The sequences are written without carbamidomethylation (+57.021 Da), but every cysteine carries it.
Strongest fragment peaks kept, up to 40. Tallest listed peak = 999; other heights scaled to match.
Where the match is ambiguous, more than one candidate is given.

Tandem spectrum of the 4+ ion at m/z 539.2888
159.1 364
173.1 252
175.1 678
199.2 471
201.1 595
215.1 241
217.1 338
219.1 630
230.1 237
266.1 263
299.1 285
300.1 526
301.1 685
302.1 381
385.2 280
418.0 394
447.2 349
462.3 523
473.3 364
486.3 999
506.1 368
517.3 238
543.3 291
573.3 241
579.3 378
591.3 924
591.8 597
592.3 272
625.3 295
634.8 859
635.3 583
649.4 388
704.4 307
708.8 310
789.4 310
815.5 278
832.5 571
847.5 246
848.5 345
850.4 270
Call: RANIFWNS[+79.9663]IRLLSLNTR
P(correct): 0.55
Lower-ranked matches: AGAKGGPAGLGLTPSAWEASSLR 0.05; RANIFWNSIRLLS[+79.9663]LNTR 0.05
Observed mass: 2153.126 Da
Ions assigned (top candidate):
159.1,imm(W)
175.1,y(1)+
543.3,y(9)++ or b(9)-H3PO4++
573.3,y(5)-NH3+
591.8,b(9)++
850.4,y(13)++

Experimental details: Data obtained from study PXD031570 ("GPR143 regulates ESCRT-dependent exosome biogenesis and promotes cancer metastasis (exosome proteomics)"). The material is from Homo sapiens. Recorded for this sample: strain: MCF7; material: exosomes. The experiment used Q Exactive as its mass spectrometer. Expect fragment mass errors of up to 0.5 m/z.